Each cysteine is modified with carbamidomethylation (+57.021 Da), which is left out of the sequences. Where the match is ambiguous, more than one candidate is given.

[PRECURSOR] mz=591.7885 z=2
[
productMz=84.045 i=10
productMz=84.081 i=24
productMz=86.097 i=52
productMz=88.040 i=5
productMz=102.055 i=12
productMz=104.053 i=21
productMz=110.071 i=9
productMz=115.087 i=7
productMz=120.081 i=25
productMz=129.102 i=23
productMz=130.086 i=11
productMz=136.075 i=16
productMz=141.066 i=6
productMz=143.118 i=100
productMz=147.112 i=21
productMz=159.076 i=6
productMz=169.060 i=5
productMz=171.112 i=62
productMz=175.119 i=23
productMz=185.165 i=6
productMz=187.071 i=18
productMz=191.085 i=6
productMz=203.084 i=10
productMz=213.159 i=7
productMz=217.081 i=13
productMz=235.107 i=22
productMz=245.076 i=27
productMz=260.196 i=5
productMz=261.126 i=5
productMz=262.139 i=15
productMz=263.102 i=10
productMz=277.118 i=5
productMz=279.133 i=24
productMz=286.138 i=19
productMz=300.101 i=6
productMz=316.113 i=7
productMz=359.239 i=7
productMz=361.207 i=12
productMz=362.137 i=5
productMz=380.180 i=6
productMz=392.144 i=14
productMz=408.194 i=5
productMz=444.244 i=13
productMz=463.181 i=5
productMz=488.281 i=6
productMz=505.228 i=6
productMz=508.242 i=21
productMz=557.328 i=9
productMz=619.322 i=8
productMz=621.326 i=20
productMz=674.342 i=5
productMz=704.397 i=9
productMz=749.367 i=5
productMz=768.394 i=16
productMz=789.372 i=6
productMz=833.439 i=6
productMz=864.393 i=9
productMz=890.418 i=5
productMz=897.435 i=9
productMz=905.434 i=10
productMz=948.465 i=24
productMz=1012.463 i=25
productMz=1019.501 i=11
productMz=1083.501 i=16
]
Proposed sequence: VADEFIM(ox)VDK (prob. 99%)
Chemical formula: C52H83N11O18S; Precursor mass error: -1.2 ppm; Share of listed intensity explained: 76%; Backbone bonds with an ion: 9 of 9; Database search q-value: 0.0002; Protein's organism: Methanothermobacter thermautotrophicus
Fragment annotation: 147.112 is y1; 262.139 is y2; 361.207 is y3; 508.242 is y4; 621.326 is y5; 768.394 is y6; 897.435 is y7; 1012.463 is y8; 1083.501 is y9; 171.112 is b2; 286.138 is b3; 129.102 is y1-H2O; 130.086 is y1-NH3; 444.244 is y4-CH4SO; 557.328 is y5-CH4SO; 704.397 is y6-CH4SO; 833.439 is y7-CH4SO; 948.465 is y8-CH4SO; 1019.501 is y9-CH4SO; 143.118 is a2; 159.076 is internal AD-CO; 187.071 is internal AD; 217.081 is internal DE-CO; 245.076 is internal DE; 261.126 is internal IM(ox); 277.118 is internal EF; 316.113 is internal ADE; 362.137 is internal M(ox)VD; 392.144 is internal DEF; 408.194 is internal FIM(ox); 463.181 is internal ADEF; 505.228 is internal DEFI; 84.045 is imm(E-H2O); 84.081 is imm(K-NH3); 86.097 is imm(L/I); 88.040 is imm(D); 102.055 is imm(E); 104.053 is imm(M); 120.081 is imm(F)

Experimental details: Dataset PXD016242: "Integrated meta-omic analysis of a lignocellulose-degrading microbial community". The sample: organism: SEM1b microbial consortium (Ruminiclostridium thermocellum, Coprothermobacter proteolyticus, Methanothermobacter thermautotrophicus and others); material: cells from culture; medium: spruce cellulose medium; time: 18 h. Digest: trypsin. Spectra were recorded on Q Exactive using HCD fragmentation.